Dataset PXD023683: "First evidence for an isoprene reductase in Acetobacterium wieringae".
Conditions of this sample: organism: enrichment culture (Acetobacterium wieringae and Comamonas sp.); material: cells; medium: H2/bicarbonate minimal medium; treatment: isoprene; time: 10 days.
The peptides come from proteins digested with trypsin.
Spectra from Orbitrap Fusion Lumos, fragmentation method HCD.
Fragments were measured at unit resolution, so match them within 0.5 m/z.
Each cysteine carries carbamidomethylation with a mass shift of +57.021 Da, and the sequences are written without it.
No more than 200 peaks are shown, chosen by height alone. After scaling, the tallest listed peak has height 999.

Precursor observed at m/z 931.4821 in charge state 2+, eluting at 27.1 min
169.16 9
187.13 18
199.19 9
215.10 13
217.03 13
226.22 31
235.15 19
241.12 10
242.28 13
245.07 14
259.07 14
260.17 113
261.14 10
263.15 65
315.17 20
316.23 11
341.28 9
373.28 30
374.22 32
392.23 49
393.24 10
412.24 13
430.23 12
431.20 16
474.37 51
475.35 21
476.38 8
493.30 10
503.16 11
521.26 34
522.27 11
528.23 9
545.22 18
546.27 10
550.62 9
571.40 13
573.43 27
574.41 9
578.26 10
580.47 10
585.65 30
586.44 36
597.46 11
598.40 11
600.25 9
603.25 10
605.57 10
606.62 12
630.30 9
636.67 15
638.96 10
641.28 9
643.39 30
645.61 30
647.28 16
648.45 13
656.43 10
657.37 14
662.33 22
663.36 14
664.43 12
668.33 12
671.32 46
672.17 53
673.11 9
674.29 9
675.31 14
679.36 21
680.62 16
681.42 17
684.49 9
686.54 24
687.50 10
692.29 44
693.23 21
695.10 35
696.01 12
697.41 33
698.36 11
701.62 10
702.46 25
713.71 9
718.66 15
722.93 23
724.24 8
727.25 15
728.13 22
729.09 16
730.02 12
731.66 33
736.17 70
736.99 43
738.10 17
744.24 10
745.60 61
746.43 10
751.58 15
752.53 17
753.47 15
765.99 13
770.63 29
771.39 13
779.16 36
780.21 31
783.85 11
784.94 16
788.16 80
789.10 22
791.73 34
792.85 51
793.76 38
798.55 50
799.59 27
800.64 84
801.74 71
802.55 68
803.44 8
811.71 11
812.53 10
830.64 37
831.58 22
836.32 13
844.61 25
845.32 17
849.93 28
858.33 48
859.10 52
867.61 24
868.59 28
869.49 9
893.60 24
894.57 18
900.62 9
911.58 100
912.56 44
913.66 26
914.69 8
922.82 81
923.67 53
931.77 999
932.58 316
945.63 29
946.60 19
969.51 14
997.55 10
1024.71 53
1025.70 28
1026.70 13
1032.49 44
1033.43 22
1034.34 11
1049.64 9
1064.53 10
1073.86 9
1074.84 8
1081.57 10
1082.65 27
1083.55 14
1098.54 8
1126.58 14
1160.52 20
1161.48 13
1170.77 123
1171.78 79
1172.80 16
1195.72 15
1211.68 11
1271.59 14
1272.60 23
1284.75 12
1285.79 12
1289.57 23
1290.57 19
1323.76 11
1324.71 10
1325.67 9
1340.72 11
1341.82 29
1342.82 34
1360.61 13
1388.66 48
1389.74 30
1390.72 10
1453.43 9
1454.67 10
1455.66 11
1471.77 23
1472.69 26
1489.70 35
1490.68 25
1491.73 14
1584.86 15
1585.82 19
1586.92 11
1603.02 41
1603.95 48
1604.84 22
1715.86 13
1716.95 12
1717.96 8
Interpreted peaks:
235.15  a(2)
245.07  b(2)-H2O
260.17  y(2)
263.15  b(2)
373.28  y(3)
374.22  b(3)-H2O
392.23  b(3)
393.24  b(3) iso1
474.37  y(4)
475.35  y(4) iso1
503.16  b(4)-H2O
521.26  b(4)
522.27  b(4) iso1
573.43  y(5)
574.41  y(5) iso1
578.26  b(5)
671.32  y(12)++
675.31  b(6)-NH3
684.49  y(6)-H2O
692.29  b(6)
693.23  b(6) iso1
702.46  y(6)
736.17  y(13)++
745.60  b(13)++
800.64  y(14)++
830.64  y(7)
831.58  y(7) iso1
922.82  p-H2O++
945.63  y(8)
946.60  y(8) iso1
1032.49  b(9)
1033.43  b(9) iso1
1160.52  b(10)
1161.48  b(10) iso1
1170.77  y(10)
1171.78  y(10) iso1
1271.59  b(11)-H2O
1272.60  b(11)-NH3
1284.75  y(11)
1285.79  y(11) iso1
1289.57  b(11)
1290.57  b(11) iso1
1323.76  y(12)-H2O
1324.71  y(12)-H2O iso1
1341.82  y(12)
1388.66  b(12)
1389.74  b(12) iso1
1472.69  b(13)-NH3
1489.70  b(13)
1490.68  b(13) iso1
1715.86  b(15)
1716.95  b(15) iso1
Proposed peptide: FDEEGNPKDKEVTIIK
Reliability: firm, 99%
Not ruled out: none in contention
Modifications: none | Molecular formula: C82H132N20O29 | Precursor error: +1.5 ppm | Backbone bonds with an ion: 13 of 15 | Measured neutral mass: 1860.950 Da | Order taken from the database: F1-D2, P7-K8